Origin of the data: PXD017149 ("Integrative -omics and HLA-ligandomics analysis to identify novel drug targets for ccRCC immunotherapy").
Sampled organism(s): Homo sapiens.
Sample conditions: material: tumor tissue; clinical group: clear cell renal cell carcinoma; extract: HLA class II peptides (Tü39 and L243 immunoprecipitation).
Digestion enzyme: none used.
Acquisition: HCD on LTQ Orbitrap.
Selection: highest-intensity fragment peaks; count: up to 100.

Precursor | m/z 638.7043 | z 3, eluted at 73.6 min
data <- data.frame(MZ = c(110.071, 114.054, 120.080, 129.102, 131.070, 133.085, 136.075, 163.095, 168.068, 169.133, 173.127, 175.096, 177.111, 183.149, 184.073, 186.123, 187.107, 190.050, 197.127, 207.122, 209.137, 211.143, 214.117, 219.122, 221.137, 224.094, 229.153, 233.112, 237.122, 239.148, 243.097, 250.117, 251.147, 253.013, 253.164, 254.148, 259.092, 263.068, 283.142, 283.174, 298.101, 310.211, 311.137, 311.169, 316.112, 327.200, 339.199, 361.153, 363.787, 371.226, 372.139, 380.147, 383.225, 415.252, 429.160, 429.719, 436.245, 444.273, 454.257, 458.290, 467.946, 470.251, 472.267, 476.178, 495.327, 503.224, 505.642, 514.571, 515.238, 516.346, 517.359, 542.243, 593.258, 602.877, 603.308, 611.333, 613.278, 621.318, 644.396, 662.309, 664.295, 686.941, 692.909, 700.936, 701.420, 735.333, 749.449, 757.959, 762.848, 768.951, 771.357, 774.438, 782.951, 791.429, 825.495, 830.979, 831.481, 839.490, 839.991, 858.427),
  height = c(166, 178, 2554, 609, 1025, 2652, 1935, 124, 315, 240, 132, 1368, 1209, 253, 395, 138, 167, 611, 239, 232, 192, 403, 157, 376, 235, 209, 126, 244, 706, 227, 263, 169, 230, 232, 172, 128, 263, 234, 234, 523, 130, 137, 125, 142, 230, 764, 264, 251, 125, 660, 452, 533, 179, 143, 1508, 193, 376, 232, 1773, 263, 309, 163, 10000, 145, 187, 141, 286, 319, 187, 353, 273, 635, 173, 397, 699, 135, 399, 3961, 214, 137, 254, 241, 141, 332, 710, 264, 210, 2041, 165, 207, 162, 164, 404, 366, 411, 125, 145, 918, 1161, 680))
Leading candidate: IPVGKLVLNRNPVNYFA
Probability correct: 0.99
Competing matches: -
Mass error: +1.2 ppm
Backbone bonds with an ion: 8 of 16
Neutral mass: 1913.091 Da
Stretches of unproven order: I1-P2, L6-N11, P12-V13, F16-A17
Ion assignments:
mz,ion
120.080,immonium F
136.075,immonium Y
183.149,a2
211.143,b2
237.122,y2
310.211,b3
495.327,b5
602.877,b11 2+
700.936,b13 2+
749.449,b14-NH3 2+
757.959,b14 2+
774.438,y13 2+
830.979,b15-NH3 2+
831.481,b15-NH3 2+ isotope
839.490,b15 2+
839.991,b15 2+ isotope